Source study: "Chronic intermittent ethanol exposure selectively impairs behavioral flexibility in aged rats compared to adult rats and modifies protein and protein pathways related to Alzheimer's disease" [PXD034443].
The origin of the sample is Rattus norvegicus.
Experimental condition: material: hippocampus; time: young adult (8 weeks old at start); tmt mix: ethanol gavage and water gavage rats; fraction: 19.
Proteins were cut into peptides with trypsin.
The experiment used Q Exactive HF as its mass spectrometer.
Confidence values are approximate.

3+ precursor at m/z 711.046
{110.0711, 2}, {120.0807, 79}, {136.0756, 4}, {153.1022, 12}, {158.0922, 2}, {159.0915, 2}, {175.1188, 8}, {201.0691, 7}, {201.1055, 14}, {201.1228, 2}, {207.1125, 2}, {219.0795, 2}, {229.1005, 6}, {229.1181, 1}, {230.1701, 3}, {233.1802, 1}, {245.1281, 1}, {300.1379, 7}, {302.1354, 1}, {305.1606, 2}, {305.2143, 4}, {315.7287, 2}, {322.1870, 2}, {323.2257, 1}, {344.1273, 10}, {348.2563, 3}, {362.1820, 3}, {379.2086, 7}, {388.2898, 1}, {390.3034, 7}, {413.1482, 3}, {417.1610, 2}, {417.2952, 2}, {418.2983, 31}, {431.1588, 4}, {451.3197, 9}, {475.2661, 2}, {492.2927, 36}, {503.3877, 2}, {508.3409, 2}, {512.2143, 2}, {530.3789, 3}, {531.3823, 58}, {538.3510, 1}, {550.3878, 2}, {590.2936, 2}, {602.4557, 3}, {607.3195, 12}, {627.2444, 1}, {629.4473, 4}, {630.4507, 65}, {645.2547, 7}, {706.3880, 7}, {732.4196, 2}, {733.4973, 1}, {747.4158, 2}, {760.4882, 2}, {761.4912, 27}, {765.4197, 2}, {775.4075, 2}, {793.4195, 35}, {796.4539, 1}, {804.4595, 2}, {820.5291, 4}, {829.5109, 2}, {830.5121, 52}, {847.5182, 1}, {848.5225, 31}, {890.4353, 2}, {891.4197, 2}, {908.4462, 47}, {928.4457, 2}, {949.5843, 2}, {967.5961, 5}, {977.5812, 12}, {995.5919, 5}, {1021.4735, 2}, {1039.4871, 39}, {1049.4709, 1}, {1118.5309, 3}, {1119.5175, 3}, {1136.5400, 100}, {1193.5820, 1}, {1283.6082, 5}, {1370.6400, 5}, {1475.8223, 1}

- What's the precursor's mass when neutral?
  A neutral mass of 2130.116 Da follows from (m/z − 1.00728) × 3.

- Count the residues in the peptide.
  Its length is 16 residues.

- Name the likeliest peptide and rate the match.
  * (+304.21)-IIVMSFPMDSVDIGFR - 0.99

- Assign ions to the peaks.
  1136.54	y(10)
120.08	Imm-F
630.45	b(3)
531.38	b(2)
830.51	b(5)-H2O
908.45	y(8)
1039.49	y(9)
492.29	y(4)
793.42	y(7)
418.30	b(1)
848.52	b(5)
761.49	b(4)
201.11	internal PM-CO
607.32	y(5)
977.58	b(6)-H2O
344.13	internal PMD
175.12	y(1)
645.25	internal PMDSVD
706.39	y(6)
390.30	a(1)
201.07	internal MS-H2O
379.21	y(3)
229.10	internal PM
1370.64	y(12)
995.59	b(6)
967.60	a(6)
1283.61	y(11)
305.21	whole tag
820.53	a(5)
431.16	internal PMDS
1119.52	y(10)-NH3
602.46	a(3)
1118.53	y(10)-H2O
362.18	y(3)-NH3
503.39	a(2)
1021.47	y(9)-H2O
158.09	y(1)-NH3
305.16	y(2)-NH3
775.41	y(7)-H2O
475.27	y(4)-NH3
891.42	y(8)-NH3
201.12	internal DI-CO
219.08	internal MS
890.44	y(8)-H2O
417.16	internal DSVD
322.19	y(2)
590.29	y(5)-NH3
733.50	a(4)
302.14	internal DSV
245.13	internal FP
229.12	internal DI

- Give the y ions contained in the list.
  y1, y2, y3, y4, y5, y6, y7, y8, y9, y10, y11 and y12.

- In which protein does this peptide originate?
  Auxilin (Dnajc6, A0A8I6AMT9), residues 128 to 143.

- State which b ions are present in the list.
  b1, b2, b3, b4, b5 and b6.

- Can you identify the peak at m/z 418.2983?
  m/z 418.2983 corresponds to b(1), i.e. the first residue (I), charge 1+.